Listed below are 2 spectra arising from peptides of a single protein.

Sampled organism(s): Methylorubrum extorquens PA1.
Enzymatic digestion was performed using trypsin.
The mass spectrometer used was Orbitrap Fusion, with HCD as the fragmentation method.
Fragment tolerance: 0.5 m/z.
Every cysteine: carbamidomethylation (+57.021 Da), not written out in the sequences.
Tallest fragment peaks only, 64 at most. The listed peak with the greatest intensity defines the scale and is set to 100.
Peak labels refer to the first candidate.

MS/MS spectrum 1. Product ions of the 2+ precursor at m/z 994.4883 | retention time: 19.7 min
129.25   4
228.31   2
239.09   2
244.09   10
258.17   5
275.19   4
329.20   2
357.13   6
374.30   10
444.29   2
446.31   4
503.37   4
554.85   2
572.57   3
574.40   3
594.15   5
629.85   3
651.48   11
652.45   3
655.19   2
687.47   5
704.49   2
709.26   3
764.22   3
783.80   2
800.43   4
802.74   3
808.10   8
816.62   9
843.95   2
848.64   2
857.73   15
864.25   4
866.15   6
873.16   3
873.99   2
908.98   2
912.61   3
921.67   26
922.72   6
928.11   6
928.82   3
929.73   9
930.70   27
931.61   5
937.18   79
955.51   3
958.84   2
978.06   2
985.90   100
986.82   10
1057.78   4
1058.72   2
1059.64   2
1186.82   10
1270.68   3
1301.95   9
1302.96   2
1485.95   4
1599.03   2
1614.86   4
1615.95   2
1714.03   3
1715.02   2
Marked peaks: 275.19 -> y2; 374.30 -> y3; 503.37 -> y4; 574.40 -> y5; 929.73 -> y8; 1057.78 -> y9; 1186.82 -> y10; 594.15 -> y10^2; 1301.95 -> y11; 651.48 -> y11^2; 709.26 -> y12^2; 816.62 -> y14^2; 873.16 -> y15^2; 937.18 -> y17^2; 244.09 -> b3; 444.29 -> b5; 572.57 -> b6; 687.47 -> b7; 1485.95 -> b14; 1714.03 -> b16; 857.73 -> b16^2; 921.67 -> b17^2; 129.25 -> y1-H2O; 258.17 -> y2-NH3; 912.61 -> y8-NH3; 329.20 -> a4; 985.90 -> precursor-H2O^2; 1058.72 -> y9 13C; 1302.96 -> y11 13C; 1715.02 -> b16 13C
Assignment: DGAISQDDEKRQAAEVQK
Confidence: very high

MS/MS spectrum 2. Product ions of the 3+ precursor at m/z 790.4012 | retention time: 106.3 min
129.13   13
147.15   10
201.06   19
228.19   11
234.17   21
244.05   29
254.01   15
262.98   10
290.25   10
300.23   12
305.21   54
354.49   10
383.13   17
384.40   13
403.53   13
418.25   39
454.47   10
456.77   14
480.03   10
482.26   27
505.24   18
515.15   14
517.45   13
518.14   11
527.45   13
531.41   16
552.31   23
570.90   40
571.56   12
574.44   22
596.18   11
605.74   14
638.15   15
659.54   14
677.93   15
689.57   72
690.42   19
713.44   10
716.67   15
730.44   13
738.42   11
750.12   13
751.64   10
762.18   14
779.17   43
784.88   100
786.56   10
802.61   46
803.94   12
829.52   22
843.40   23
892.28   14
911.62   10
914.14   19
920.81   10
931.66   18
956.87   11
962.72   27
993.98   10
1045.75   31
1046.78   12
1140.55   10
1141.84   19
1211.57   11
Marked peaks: 147.15 -> y1; 234.17 -> y2; 305.21 -> y3; 418.25 -> y4; 517.45 -> y5; 574.44 -> y6; 689.57 -> y7; 802.61 -> y8; 931.66 -> y9; 1045.75 -> y10; 730.44 -> y14^2; 993.98 -> y19^2; 254.01 -> b3; 383.13 -> b4; 482.26 -> b5; 738.42 -> b7; 1140.55 -> b11; 570.90 -> b11^2; 1211.57 -> b12; 129.13 -> y1-H2O; 690.42 -> y7 13C; 1046.78 -> y10 13C
Assignment: [Gln->pyro-Glu]-QAAEVQKATDDAINEIDGVLASK
Confidence: very high

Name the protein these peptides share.
Ribosome-recycling factor (frr, A9W4H6).

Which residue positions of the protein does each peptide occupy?
DGAISQDDEKRQAAEVQK (147-164), QAAEVQKATDDAINEIDGVLASK (158-180).

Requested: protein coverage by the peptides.
34 of its 187 residues (18%).